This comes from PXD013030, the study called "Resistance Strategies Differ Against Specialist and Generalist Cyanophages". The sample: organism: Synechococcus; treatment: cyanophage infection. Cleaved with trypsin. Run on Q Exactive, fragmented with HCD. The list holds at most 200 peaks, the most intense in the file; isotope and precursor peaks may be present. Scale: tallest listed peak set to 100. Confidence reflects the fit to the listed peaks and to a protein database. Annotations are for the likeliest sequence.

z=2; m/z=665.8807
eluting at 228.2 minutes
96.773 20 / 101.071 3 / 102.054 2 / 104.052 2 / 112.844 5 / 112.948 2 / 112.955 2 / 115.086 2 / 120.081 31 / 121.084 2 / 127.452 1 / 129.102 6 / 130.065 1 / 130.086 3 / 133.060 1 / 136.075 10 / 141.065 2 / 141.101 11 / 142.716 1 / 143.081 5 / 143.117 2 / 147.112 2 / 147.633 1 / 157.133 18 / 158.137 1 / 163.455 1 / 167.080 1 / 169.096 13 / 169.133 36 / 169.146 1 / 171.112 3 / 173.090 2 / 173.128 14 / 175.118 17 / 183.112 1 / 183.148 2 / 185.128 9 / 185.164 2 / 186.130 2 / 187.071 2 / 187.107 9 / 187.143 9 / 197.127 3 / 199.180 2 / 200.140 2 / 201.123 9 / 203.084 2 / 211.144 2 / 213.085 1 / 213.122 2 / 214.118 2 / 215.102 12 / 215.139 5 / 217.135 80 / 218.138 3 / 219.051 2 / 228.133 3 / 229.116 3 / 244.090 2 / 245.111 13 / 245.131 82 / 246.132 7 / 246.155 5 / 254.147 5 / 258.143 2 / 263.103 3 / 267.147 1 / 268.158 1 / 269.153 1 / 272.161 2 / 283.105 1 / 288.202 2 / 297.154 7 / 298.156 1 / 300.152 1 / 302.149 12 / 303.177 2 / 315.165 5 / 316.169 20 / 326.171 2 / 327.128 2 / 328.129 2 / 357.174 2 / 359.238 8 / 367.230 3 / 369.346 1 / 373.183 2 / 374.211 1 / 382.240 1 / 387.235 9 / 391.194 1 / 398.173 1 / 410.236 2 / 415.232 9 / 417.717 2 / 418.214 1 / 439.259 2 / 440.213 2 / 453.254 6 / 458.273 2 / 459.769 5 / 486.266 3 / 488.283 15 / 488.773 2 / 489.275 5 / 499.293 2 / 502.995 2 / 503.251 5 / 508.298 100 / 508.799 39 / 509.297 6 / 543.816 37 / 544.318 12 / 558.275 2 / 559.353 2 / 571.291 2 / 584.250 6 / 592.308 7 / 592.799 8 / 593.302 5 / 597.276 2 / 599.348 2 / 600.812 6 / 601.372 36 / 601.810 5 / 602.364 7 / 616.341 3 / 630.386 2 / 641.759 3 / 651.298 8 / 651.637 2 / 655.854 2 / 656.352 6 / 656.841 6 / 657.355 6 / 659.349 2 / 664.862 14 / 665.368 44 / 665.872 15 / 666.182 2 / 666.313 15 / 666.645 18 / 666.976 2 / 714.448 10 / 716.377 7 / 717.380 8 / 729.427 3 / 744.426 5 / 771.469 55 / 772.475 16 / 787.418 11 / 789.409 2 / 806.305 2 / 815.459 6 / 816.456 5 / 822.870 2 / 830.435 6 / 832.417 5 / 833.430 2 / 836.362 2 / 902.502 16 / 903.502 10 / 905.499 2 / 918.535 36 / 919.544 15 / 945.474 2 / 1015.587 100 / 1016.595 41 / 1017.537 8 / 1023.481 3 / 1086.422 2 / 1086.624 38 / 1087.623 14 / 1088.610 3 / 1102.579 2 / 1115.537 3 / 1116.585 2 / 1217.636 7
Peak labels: [(102.054, "E immonium"), (104.052, "M immonium"), (120.081, "F immonium"), (121.084, "F immonium 13C"), (141.101, "int. AP-CO"), (143.117, "int. GI-CO"), (157.133, "int. IA-CO"), (158.137, "int. IA-CO 13C"), (169.096, "int. AP"), (171.112, "int. GI"), (175.118, "y1"), (185.128, "int. IA"), (186.130, "int. IA 13C"), (203.084, "int. MA"), (217.135, "a2"), (218.138, "a2 13C"), (245.131, "b2"), (246.132, "b2 13C"), (246.155, "y2"), (302.149, "int. PFG"), (316.169, "b3"), (359.238, "y3"), (373.183, "int. APFG"), (415.232, "int. PFGI"), (459.769, "y8++"), (488.283, "y4"), (499.293, "y9-H2O++"), (508.298, "y9++"), (508.799, "y9++ 13C"), (509.297, "y9++ 13C2"), (543.816, "y10++"), (544.318, "y10++ 13C"), (657.355, "int. PFGILE"), (714.448, "y6"), (771.469, "y7"), (772.475, "y7 13C"), (918.535, "y8"), (919.544, "y8 13C"), (1015.587, "y9"), (1016.595, "y9 13C"), (1086.624, "y10"), (1087.623, "y10 13C")]
Putative peptide: LMAPFGILEIAR
Assignment confidence: 0.99
Other contenders: -
Formula: C62H103N15O15S | Backbone bonds with an ion: 9 of 11 | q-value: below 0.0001 | Residues whose order the peaks leave open: L1-M2